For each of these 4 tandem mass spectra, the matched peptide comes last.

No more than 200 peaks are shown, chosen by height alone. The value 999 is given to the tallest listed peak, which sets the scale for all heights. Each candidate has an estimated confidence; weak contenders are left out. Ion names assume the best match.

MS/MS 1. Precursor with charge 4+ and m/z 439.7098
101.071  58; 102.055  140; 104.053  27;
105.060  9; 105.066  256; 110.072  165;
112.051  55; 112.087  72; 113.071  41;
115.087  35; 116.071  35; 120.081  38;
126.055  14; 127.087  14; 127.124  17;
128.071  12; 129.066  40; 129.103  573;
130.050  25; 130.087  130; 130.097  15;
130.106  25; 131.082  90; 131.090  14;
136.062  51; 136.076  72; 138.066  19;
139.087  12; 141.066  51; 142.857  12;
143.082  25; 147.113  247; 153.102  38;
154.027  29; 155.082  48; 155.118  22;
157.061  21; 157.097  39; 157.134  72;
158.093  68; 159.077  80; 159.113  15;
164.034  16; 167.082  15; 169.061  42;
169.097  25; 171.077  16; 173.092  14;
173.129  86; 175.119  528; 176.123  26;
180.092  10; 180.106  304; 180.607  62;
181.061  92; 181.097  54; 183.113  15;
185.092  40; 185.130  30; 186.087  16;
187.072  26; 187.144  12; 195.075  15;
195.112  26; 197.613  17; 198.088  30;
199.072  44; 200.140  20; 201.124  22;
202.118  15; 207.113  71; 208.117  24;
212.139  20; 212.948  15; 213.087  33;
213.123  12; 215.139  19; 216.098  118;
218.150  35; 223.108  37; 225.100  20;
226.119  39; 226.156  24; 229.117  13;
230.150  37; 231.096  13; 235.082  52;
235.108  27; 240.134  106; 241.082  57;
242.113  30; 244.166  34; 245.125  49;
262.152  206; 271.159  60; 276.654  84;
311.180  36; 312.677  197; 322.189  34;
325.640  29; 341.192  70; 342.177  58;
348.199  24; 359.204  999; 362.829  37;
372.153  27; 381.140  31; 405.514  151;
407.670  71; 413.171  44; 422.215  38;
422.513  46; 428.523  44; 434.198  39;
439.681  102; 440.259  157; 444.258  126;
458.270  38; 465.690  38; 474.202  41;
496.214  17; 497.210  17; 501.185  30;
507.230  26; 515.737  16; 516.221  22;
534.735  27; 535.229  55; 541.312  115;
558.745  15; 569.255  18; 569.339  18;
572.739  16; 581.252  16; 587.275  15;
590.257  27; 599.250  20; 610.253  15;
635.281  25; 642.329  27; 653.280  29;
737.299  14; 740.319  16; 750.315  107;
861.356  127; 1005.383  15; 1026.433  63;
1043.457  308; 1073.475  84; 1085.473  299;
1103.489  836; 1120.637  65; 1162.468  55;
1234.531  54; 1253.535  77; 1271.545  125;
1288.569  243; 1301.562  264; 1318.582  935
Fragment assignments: 175.12 [y1] | 262.15 [y2] | 359.20 [y3] | 180.11 [y3^2] | 458.27 [y4] | 599.25 [b10^2] | 158.09 [y1-17] | 245.13 [y2-17] | 341.19 [y3-18] | 342.18 [y3-17] | 440.26 [y4-18] | 541.31 [y5-18] | 271.16 [y5-18^2] | 240.13 [b2-18] | 185.09 [b3-18^2] | 635.28 [b5-18] | 590.26 [b10-18^2] | 102.06 [a1] | 230.15 [a2] | 496.21 [int EHTQ] | 101.07 [immonium Q] | 110.07 [immonium H] | 112.09 [immonium R-17] | 176.12 [y1 iso1] | 180.61 [y3^2 iso1]
Peptide: EKEEHTQEEGTVPSR
Probability: 90%
Theoretical neutral mass: 1754.8071 Da | Protein match: ETS translocation variant 3 (ETV3, P41162)

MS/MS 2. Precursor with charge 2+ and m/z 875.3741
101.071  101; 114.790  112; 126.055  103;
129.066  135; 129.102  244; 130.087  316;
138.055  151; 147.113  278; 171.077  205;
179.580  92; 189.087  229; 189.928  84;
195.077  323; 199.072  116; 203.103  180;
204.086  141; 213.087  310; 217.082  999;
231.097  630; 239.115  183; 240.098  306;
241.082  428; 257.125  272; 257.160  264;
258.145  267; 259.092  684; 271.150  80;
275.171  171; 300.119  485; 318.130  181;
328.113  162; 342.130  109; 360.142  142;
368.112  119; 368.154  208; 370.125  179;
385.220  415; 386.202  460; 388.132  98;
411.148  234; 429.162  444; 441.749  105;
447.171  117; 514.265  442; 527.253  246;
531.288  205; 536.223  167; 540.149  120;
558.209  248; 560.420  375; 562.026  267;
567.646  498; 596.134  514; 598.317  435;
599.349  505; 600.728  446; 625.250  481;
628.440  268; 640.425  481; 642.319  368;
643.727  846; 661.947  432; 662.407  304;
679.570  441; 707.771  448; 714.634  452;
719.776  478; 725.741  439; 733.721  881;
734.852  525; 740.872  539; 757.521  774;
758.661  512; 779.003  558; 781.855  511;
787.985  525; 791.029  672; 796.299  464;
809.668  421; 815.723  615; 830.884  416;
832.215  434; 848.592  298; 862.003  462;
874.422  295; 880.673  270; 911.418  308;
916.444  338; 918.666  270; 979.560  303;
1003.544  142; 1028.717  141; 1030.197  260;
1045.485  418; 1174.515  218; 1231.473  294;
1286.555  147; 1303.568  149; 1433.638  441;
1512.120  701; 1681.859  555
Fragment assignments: 147.11 [y1] | 275.17 [y2] | 531.29 [y4] | 916.44 [y7] | 1045.49 [y8] | 1174.52 [y9] | 1303.57 [y10] | 217.08 [b2] | 318.13 [b3] | 447.17 [b4] | 129.10 [y1-18] | 130.09 [y1-17] | 257.16 [y2-18] | 258.15 [y2-17] | 385.22 [y3-18] | 386.20 [y3-17] | 514.27 [y4-17] | 642.32 [y5-17] | 1286.56 [y10-17] | 199.07 [b2-18] | 300.12 [b3-18] | 429.16 [b4-18] | 558.21 [b5-18] | 189.09 [a2] | 101.07 [immonium Q]
Peptide: TDTEEEEEQQQQQK
Probability: 99%
Theoretical neutral mass: 1748.7337 Da | Protein match: Transcription factor 20 (TCF20, Q9UGU0)

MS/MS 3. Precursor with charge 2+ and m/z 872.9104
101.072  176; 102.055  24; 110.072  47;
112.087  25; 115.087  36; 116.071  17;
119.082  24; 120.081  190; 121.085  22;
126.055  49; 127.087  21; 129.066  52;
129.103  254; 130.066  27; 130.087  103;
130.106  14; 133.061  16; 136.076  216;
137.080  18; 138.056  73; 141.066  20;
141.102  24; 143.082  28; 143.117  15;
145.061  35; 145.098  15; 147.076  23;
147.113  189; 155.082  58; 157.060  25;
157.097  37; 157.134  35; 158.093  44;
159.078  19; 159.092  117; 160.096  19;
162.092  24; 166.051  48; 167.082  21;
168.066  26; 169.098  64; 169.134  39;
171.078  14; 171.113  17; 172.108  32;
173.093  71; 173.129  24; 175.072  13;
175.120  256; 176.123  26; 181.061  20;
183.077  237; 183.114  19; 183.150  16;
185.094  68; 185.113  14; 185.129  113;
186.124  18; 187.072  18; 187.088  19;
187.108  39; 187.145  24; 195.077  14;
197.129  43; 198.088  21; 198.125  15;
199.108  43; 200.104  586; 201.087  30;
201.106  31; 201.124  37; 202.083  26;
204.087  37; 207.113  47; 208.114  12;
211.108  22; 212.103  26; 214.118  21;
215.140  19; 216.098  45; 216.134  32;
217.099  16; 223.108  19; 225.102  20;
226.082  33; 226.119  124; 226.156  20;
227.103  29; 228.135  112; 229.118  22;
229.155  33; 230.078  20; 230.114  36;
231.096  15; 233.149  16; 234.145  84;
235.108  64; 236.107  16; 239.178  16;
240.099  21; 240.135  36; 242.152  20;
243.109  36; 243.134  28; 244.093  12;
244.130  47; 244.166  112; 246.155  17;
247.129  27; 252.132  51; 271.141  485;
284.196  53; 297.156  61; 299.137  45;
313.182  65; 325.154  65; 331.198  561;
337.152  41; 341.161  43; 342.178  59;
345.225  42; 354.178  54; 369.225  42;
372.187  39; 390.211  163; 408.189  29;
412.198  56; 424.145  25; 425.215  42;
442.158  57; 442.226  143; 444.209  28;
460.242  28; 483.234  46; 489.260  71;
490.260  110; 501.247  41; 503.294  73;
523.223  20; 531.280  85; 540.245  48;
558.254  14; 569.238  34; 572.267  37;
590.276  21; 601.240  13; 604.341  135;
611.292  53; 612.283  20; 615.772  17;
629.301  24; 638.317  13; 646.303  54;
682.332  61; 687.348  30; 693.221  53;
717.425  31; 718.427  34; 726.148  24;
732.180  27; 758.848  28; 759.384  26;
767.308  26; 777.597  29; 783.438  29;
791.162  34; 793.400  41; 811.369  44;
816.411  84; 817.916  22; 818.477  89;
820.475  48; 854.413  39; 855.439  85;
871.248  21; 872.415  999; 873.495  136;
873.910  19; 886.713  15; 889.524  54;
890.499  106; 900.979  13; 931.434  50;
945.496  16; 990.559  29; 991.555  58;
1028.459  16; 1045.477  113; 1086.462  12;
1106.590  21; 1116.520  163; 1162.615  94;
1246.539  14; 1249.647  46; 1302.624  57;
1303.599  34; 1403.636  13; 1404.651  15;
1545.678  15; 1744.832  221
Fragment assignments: 147.11 [y1] | 234.15 [y2] | 331.20 [y3] | 460.24 [y4] | 531.28 [y5] | 646.30 [y6] | 759.38 [y7] | 816.41 [y8] | 931.43 [y9] | 1045.48 [y10] | 1116.52 [y11] | 1403.64 [y13] | 200.10 [b2] | 271.14 [b3] | 342.18 [b4] | 629.30 [b6] | 129.10 [y1-18] | 130.09 [y1-17] | 216.13 [y2-18] | 442.23 [y4-18] | 1028.46 [y10-17] | 183.08 [b2-17] | 325.15 [b4-17] | 425.22 [b5-18] | 611.29 [b6-18] | 612.28 [b6-17] | 682.33 [b7-18] | 172.11 [a2] | 226.12 [int AAT-18] | 244.13 [int AAT] | 372.19 [int QAAT] | 101.07 [immonium Q] | 102.06 [immonium E] | 159.09 [immonium W] | 130.11 [y1-18 iso1] | 160.10 [immonium W iso1] | 201.11 [b2 iso1] | 1404.65 [y13 iso1]
Peptide: AQAATWANDGLDAEPSK
Probability: 99%
Theoretical neutral mass: 1743.8064 Da | Protein match: Probable RNA-binding protein 19 (RBM19, Q9Y4C8)

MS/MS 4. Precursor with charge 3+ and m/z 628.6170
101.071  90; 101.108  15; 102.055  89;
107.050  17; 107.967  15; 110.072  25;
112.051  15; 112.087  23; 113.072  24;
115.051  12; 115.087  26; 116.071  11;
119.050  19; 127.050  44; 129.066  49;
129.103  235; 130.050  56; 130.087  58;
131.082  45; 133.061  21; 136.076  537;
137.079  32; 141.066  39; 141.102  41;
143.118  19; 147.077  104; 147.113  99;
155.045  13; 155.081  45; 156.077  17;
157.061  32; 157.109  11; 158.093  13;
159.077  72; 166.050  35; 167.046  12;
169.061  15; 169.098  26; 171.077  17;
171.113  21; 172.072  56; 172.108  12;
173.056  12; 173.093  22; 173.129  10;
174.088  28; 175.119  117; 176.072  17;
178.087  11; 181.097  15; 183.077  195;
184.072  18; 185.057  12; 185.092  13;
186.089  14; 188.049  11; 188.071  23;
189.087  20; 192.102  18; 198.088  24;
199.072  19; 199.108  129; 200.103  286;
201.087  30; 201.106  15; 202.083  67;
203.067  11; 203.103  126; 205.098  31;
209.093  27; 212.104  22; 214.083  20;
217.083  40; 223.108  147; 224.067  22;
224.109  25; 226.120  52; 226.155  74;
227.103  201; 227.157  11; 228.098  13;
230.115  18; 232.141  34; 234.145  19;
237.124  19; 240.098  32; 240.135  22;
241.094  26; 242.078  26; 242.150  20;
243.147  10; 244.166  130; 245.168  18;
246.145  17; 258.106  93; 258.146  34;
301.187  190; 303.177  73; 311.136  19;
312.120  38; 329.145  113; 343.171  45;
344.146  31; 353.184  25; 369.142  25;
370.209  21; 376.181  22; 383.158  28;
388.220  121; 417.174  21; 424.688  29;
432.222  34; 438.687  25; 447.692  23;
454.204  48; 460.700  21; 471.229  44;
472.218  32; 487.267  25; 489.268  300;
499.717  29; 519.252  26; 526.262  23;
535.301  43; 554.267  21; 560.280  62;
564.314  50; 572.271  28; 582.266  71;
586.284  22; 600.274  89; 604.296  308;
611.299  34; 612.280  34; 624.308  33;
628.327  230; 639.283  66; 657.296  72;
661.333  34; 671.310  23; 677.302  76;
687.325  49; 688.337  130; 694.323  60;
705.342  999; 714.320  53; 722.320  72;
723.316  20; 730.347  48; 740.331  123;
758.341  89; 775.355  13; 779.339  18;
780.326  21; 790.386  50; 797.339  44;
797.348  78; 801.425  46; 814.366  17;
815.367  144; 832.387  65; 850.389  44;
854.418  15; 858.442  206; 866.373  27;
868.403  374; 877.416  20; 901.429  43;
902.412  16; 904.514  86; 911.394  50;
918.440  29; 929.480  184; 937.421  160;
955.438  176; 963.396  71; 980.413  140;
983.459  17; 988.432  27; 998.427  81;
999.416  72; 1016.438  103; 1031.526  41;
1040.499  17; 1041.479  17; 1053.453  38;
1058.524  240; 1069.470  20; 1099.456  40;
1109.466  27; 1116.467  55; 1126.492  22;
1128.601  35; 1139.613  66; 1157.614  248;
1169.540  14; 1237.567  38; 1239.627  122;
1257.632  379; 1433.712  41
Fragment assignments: 147.11 [y1] | 244.17 [y2] | 301.19 [y3] | 388.22 [y4] | 489.27 [y5] | 604.30 [y6] | 705.34 [y7] | 868.40 [y8] | 955.44 [y9] | 343.17 [b3] | 472.22 [b4] | 600.27 [b5] | 657.30 [b6] | 758.34 [b7] | 815.37 [b8] | 1016.44 [b10] | 129.10 [y1-18] | 130.09 [y1-17] | 226.16 [y2-18] | 370.21 [y4-18] | 586.28 [y6-18] | 850.39 [y8-18] | 937.42 [y9-18] | 1109.47 [y11-17] | 169.06 [b2-18] | 454.20 [b4-18] | 228.10 [b4-17^2] | 582.27 [b5-18] | 639.28 [b6-18] | 740.33 [b7-18] | 797.35 [b8-18] | 911.39 [b9-18] | 998.43 [b10-18] | 999.42 [b10-17] | 499.72 [b10-18^2] | 102.06 [a1] | 159.08 [a2] | 730.35 [a7] | 155.08 [int GP] | 158.09 [int QG-28] | 171.08 [int TS-18] | 172.07 [int GN] | 174.09 [int NS-28] | 184.07 [int NS-18] | 186.09 [int QG] | 189.09 [int TS] | 199.07 [int TD-18] | 202.08 [int NS] | 217.08 [int TD] | 471.23 [int GREQ] | 101.07 [immonium Q] | 101.11 [immonium K] | 112.09 [immonium R-17] | 136.08 [immonium Y] | 137.08 [immonium Y iso1] | 227.16 [y2-18 iso1] | 245.17 [y2 iso1]
Peptide: EGREQGTGNSYTDTSGPK
Probability: 99%
Theoretical neutral mass: 1882.8293 Da | Protein match: AF4/FMR2 family member 4 (AFF4, Q9UHB7)

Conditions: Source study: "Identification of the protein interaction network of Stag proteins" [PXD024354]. Taxonomy: Homo sapiens. Protein digestion was performed with trypsin. MS instrument: Q Exactive. Multiply charged fragments may be listed at their singly charged m/z, since the data were charge-deconvoluted.